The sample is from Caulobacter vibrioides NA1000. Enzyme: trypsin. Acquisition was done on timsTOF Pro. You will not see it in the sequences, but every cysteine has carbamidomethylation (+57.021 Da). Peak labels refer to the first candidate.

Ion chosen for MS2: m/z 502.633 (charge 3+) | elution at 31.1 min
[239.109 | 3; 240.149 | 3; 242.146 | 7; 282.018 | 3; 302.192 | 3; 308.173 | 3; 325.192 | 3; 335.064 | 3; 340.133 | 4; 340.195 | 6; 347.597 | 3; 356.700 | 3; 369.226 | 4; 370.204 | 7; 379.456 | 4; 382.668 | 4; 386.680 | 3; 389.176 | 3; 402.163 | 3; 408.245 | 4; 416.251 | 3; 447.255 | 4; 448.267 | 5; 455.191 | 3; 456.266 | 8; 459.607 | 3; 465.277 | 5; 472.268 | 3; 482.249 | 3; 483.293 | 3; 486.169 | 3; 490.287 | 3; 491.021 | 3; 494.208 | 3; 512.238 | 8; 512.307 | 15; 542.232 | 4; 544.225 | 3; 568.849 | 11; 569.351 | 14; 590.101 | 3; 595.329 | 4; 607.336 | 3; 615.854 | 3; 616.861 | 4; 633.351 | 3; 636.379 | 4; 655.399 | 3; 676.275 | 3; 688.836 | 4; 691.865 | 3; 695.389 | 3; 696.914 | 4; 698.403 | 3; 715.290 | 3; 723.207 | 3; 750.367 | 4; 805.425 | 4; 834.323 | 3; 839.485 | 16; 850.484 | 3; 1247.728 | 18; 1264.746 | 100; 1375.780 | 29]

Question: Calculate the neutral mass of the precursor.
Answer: First m/z − 1.00728, then × 3: 1504.877 Da.

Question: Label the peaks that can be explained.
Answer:
  242.146 b2
  369.226 y3
  370.204 b3
  447.255 y8-NH3++
  465.277 b4-H2O
  483.293 b4
  512.307 y9++
  568.849 y10++
  569.351 y10++ isotope
  595.329 y5-NH3
  696.914 y12++
  839.485 y7
  1247.728 y11-NH3
  1264.746 y11
  1375.780 y12-NH3

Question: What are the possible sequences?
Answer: LQQLLAQVSRPPR 99%